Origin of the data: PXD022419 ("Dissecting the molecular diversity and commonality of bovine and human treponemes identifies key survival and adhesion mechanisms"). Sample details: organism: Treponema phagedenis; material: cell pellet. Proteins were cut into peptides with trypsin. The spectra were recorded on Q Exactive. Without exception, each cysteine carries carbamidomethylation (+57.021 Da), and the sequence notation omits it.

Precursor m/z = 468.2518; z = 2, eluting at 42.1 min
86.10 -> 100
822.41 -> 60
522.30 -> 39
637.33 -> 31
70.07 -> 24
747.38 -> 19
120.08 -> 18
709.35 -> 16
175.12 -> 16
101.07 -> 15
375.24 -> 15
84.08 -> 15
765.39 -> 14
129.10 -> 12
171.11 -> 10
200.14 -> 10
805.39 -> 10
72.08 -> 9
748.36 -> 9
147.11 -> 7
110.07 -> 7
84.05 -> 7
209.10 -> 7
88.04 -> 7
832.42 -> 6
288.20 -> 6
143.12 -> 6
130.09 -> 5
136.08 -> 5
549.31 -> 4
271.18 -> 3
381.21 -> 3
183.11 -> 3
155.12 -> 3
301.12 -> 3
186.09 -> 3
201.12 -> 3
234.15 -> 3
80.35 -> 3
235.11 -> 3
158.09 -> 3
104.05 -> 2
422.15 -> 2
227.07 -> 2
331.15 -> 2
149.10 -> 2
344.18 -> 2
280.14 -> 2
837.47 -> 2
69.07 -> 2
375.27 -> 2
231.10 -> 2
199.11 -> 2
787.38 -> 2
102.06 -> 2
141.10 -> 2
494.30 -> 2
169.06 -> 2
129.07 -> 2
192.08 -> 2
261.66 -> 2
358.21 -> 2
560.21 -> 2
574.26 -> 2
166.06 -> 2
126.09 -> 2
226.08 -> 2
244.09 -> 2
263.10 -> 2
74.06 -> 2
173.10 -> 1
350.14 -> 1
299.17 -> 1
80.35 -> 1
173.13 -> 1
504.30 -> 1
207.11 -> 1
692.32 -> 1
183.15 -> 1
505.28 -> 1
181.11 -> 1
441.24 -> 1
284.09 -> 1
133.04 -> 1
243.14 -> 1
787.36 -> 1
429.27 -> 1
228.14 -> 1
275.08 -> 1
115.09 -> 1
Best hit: LGQDFSLR 99%
Monoisotopic mass: 934.4872 Da
Mass error: +1.9 ppm
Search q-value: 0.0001
Precursor neutral mass: 934.489 Da
Annotated peaks:
- imm(L/I), 86.10
- y7, 822.41
- y4, 522.30
- y5, 637.33
- y6-H2O, 747.38
- imm(F), 120.08
- y1, 175.12
- imm(Q), 101.07
- y3, 375.24
- y6, 765.39
- b2, 171.11
- y7-NH3, 805.39
- y6-NH3, 748.36
- imm(Q-NH3), 84.05
- imm(D), 88.04
- y2, 288.20
- a2, 143.12
- a3, 271.18
- internal SL-H2O, 183.11
- internal GQD, 301.12
- internal GQ, 186.09
- internal SL, 201.12
- internal FS, 235.11
- y1-NH3, 158.09
- y4^2, 261.66
- y3-NH3, 358.21
- internal QD, 244.09
- internal DF, 263.10
- internal DFS, 350.14
- b3, 299.17
- internal SL-CO, 173.13
- y4-H2O, 504.30
- internal FS-CO, 207.11
- y4-NH3, 505.28